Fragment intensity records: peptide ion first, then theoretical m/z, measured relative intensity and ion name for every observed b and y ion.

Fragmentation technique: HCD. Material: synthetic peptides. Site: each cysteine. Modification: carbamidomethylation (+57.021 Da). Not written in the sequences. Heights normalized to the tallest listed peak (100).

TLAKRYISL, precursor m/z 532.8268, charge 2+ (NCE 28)
132.1019 5 y1
215.1390 41 b2
219.1339 21 y2
286.1761 6 b3
332.2180 1 y3
367.2214 2 b6(2+)
390.2423 2 y6(2+)
423.7634 20 b7(2+)
425.7609 37 y7(2+)
467.2794 13 b8(2+)
482.3029 20 y8(2+)
495.2813 1 y4
570.3722 4 b5
651.3824 12 y5
733.4355 4 b6
779.4774 21 y6
846.5196 16 b7
850.5145 100 y7
933.5516 2 b8
963.5986 2 y8

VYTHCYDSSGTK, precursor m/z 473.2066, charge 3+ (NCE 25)
147.1128 4 y1
263.1390 8 b2
305.1819 2 y3
392.2140 2 y4
470.1869 2 b7(2+)
479.2460 9 y5
527.7166 25 y9(2+)
578.2404 77 y10(2+)
594.2729 7 y6
659.7720 100 y11(2+)
757.3363 6 y7
917.3669 11 y8

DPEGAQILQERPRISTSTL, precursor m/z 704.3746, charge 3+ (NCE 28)
132.1019 6 y1
213.0870 18 b2
233.1496 4 y2
342.1296 15 b3
399.1510 7 b4
470.1881 8 b5
515.8038 2 y9(2+)
598.2467 4 b6
644.3544 6 y11(2+)
700.8964 14 y12(2+)
711.3308 2 b7
757.4385 15 y13(2+)
821.4678 30 y14(2+)
856.9863 25 y15(2+)
874.4993 2 y8
885.4971 100 y16(2+)
939.9871 2 b17(2+)
950.0184 46 y17(2+)
952.4734 2 b9
990.5109 5 b18(2+)
998.5447 1 y18(2+)

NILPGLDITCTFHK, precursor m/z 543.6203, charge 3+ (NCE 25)
147.1128 1 y1
228.1343 23 b2
284.1717 1 y2
341.2183 9 b3
346.6629 1 y5(2+)
397.1867 1 y6(2+)
431.2401 1 y3
453.7287 1 y7(2+)
495.2926 1 b5
511.2422 1 y8(2+)
567.7842 1 y9(2+)
596.2950 3 y10(2+)
608.3766 1 b6
644.8214 100 y11(2+)
692.3185 1 y5
701.3634 78 y12(2+)
723.4036 1 b7
757.9054 1 y13(2+)
793.3661 5 y6
906.4502 2 y7
1021.4772 3 y8
1134.5612 1 y9
1191.5826 2 y10
1288.6354 1 y11

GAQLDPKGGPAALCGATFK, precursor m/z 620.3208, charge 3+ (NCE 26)
129.0659 11 b2
147.1128 4 y1
257.1244 26 b3
294.1812 3 y2
342.1627 7 y6(2+)
370.2085 7 b4
395.2289 3 y3
398.7047 10 y7(2+)
412.7167 1 b9(2+)
434.2233 3 y8(2+)
461.2431 4 b10(2+)
466.2660 2 y4
485.2354 9 b5
496.7616 8 b11(2+)
518.2682 4 y10(2+)
523.2875 18 y5
532.2802 13 b12(2+)
546.7789 1 y11(2+)
588.8222 4 b13(2+)
639.3372 4 y13(2+)
668.8375 1 b14(2+)
683.3181 44 y6
687.8635 100 y14(2+)
697.3483 1 b15(2+)
745.3770 30 y15(2+)
767.4046 1 b8
783.3907 1 b17(2+)
796.4022 23 y7
801.9191 48 y16(2+)
824.4261 9 b9
865.9484 9 y17(2+)
867.4393 14 y8
938.4764 4 y9
992.5160 5 b11
1035.5292 2 y10
1063.5531 12 b12
1092.5507 1 y11
1149.5721 5 y12
1176.6372 2 b13

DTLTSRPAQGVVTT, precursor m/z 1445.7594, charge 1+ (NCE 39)
217.0819 74 b2
330.1660 69 b3
431.2137 75 b4
674.3468 100 b6
772.4199 30 y8
1015.5531 28 y10
1330.7325 87 y13

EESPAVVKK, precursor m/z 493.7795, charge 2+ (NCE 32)
147.1128 100 y1
259.0925 29 b2
275.2078 45 y2
321.2209 70 y6(2+)
364.7369 42 y7(2+)
374.2762 41 y3
473.3446 19 y4
544.3817 23 y5
641.4344 82 y6
728.4665 60 y7

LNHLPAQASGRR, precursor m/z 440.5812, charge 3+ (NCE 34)
175.1190 13 y1
228.1343 3 b2
337.6883 2 y6(2+)
365.1932 21 b3
373.2068 4 y7(2+)
421.7332 100 y8(2+)
475.2736 3 y4
478.2752 42 y9(2+)
478.2773 42 b4
546.8047 13 y10(2+)
603.8262 8 y11(2+)
674.3693 2 y6
745.4064 2 y7
842.4591 6 y8

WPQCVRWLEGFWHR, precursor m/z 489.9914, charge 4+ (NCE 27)
175.1190 6 y1
249.6322 3 y3(2+)
284.1393 2 b2
312.1779 10 y2
323.1664 2 y4(2+)
351.6772 6 y5(2+)
498.2572 13 y3
515.9226 8 y11(3+)
558.6088 5 y12(3+)
590.9597 100 y13(3+)
656.8164 3 b10(2+)
693.3649 4 y10(2+)
702.3470 10 y5
773.3802 17 y11(2+)
831.3896 6 y6
837.4095 7 y12(2+)